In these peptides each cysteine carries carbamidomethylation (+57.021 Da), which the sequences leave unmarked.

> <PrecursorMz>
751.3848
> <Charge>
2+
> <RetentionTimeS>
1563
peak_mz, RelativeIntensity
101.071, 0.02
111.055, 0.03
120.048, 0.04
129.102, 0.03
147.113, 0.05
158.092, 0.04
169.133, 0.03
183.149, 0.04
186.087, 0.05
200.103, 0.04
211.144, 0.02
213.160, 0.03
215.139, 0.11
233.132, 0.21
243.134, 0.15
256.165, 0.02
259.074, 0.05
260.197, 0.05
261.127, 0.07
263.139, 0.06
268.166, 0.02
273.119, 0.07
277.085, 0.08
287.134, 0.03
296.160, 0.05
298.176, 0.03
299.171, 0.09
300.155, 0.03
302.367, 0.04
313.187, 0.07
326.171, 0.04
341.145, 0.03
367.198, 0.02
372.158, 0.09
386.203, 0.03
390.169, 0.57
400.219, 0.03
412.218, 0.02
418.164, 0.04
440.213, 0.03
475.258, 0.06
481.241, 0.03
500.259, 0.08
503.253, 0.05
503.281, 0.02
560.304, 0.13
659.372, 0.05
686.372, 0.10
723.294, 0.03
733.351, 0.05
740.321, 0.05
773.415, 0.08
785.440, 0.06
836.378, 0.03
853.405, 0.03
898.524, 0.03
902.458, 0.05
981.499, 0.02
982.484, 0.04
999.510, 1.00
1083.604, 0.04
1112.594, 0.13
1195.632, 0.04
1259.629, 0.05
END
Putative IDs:
* IEM[+15.9949]LPENVGNEIK (secure)
Chemical formula: C64H108N16O23S | Calculated monoisotopic mass: 1500.7494 Da | Organism: Legionella pneumophila | Precursor neutral mass: 1500.755 Da
Annotated peaks: 147.113: y_1; 260.197: y_2; 503.281: y_4; 560.304: y_5; 659.372: y_6; 773.415: y_7; 902.458: y_8; 999.510: y_9; 500.259: y_9(2+); 1112.594: y_10; 1259.629: y_11; 243.134: b_2; 390.169: b_3; 503.253: b_4; 129.102: y_1-H2O; 981.499: y_9-H2O; 982.484: y_9-NH3; 1195.632: y_11-CH4SO; 326.171: b_3-CH4SO; 372.158: b_3-H2O; 215.139: a_2; 475.258: a_4; 183.149: internal LP-CO; 211.144: internal LP; 233.132: internal M[+15.9949]L-CO; 259.074: internal EM[+15.9949]-H2O; 261.127: internal M[+15.9949]L; 277.085: internal EM[+15.9949]; 341.145: internal PEN; 440.213: internal PENV

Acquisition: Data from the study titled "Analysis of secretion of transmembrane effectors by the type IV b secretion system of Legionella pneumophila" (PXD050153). The sample originates from Legionella pneumophila. The proteins were cleaved with trypsin. The fragmentation method was HCD, and the measurements were made on Q Exactive.